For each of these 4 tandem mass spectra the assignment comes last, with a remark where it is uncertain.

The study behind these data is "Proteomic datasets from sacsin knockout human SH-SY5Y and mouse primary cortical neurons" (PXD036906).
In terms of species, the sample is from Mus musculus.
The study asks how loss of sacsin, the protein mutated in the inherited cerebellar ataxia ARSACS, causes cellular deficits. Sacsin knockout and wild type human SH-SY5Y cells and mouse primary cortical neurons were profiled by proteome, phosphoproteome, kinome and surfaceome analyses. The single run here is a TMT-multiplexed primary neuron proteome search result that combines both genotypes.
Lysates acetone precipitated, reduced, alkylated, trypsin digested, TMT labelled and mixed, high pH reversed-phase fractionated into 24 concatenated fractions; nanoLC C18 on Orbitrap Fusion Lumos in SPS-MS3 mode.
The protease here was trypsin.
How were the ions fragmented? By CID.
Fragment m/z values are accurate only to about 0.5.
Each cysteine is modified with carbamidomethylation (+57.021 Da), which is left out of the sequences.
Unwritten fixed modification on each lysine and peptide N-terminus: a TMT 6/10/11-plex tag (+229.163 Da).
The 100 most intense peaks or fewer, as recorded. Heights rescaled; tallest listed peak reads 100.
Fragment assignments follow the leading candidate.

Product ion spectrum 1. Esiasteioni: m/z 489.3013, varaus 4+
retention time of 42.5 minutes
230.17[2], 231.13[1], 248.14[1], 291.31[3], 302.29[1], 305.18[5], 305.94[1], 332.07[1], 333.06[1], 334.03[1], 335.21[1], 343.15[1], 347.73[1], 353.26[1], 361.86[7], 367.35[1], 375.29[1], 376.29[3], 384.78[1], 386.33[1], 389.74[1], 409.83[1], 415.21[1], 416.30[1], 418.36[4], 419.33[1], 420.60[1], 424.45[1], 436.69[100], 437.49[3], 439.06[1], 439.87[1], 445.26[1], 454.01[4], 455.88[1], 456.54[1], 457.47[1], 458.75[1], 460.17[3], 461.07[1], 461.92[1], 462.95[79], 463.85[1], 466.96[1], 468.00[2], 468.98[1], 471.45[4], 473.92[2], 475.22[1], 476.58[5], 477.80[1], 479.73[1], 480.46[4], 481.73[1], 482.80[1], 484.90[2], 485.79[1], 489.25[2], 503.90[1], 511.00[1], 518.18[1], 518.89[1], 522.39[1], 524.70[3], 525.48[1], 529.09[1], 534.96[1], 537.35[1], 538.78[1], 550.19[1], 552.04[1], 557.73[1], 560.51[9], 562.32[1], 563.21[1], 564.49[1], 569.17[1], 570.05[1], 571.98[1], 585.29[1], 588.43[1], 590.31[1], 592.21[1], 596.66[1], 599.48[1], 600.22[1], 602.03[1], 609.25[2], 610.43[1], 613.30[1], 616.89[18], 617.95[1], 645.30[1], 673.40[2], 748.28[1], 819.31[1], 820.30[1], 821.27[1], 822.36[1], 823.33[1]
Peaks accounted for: y1 (376.29); y5²⁺ (560.51); y6²⁺ (616.89); y7²⁺ (673.40); b3 (609.25); b3²⁺ (305.18); b4²⁺ (361.86); b5²⁺ (418.36); b6²⁺ (454.01); precursor-H2O⁴⁺ (484.90); b3 M+1 (610.43)
Rank 1: QNHLLAEWKK, good, 95%

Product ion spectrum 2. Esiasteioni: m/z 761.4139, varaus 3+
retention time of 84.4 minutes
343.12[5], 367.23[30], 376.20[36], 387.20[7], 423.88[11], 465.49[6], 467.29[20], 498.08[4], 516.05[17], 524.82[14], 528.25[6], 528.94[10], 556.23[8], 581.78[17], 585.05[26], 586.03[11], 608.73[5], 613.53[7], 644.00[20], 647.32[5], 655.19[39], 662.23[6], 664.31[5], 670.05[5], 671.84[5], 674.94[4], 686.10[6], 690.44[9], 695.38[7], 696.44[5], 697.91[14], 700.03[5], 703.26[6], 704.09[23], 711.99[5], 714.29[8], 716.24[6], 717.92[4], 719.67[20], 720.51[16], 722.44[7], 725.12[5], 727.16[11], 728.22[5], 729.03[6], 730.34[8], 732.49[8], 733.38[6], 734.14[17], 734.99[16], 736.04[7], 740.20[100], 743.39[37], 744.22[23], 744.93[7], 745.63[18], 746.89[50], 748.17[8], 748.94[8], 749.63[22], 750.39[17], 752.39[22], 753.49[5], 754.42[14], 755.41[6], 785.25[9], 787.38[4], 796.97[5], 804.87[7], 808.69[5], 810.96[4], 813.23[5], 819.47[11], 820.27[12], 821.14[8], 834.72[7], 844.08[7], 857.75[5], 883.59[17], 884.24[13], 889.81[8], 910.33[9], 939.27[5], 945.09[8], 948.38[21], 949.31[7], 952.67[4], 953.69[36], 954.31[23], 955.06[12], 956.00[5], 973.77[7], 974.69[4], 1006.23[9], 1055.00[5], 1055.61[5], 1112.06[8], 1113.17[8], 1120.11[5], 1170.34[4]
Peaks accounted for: nothing assigned
Rank 1: no confident match

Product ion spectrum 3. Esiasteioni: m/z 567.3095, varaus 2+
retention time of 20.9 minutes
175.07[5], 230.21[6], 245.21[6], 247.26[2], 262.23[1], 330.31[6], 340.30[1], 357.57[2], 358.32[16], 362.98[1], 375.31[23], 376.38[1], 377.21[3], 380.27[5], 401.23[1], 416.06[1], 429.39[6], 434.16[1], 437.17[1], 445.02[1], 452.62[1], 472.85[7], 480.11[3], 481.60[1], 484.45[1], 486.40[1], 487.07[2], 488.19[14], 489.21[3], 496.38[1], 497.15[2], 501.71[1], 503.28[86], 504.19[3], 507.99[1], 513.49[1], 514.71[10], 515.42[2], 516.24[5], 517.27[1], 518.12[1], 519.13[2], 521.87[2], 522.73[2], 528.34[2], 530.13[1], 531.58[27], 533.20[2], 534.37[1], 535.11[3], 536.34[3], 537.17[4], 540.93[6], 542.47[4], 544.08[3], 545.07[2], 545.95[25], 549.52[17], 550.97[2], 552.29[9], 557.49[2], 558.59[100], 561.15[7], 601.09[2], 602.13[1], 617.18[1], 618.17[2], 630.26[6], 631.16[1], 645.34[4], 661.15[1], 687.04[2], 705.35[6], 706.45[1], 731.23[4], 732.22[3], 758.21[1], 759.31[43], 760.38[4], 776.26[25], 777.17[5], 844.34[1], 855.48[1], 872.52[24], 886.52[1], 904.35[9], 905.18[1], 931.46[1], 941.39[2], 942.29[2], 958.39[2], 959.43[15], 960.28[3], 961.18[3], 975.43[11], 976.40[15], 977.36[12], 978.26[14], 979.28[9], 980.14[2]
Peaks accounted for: y1 (175.07); y3 (375.31); y6 (705.35); y7 (776.26); b1 (358.32); b2 (429.39); b3 (516.24); b4 (630.26); b5 (759.31); b6 (872.52); b7 (959.43); y2-NH3 (245.21); a1 (330.31); a3 (488.19); precursor-H2O²⁺ (558.59); y3 M+1 (376.38); b3 M+1 (517.27); b4 M+1 (631.16); y6 M+1 (706.45); b5 M+1 (760.38); y7 M+1 (777.17); b7 M+1 (960.28)
Rank 1: QASNELSR, good, 95%

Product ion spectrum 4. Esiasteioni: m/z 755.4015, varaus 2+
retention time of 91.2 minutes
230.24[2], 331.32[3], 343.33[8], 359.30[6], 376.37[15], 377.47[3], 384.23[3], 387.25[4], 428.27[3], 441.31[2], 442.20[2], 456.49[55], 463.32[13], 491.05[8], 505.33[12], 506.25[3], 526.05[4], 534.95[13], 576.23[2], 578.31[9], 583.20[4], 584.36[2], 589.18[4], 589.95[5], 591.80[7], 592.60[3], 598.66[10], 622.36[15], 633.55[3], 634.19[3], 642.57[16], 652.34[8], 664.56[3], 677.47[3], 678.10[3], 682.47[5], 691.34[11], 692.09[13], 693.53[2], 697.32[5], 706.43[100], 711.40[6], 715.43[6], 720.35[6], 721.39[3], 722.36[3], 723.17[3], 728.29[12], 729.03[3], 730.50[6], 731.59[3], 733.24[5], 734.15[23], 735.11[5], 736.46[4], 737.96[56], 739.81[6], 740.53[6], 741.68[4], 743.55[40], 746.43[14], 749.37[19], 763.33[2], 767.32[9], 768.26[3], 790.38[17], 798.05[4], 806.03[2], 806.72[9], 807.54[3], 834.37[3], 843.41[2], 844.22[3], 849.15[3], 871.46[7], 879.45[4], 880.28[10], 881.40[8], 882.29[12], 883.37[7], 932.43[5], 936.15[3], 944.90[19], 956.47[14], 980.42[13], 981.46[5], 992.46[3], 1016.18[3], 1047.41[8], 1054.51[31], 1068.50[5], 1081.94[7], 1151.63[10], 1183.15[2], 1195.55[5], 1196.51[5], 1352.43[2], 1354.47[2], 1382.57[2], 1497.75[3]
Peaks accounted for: y1 (376.37); y2 (463.32); y3 (578.31); y4 (693.53); y5 (790.38); y7 (1054.51); b1 (343.33); b2 (456.49); b4 (720.35); b6 (932.43); b7 (1047.41); y1-NH3 (359.30); y7-H3PO4 (956.47); b4-H3PO4 (622.36); a2 (428.27); precursor-H3PO4²⁺ (706.43); precursor-H2O²⁺ (746.43); y1 M+1 (377.47); b4 M+1 (721.39)
Rank 1: IIPS(+79.97)PDDSK, good, 85%; else something else, speculative, 15%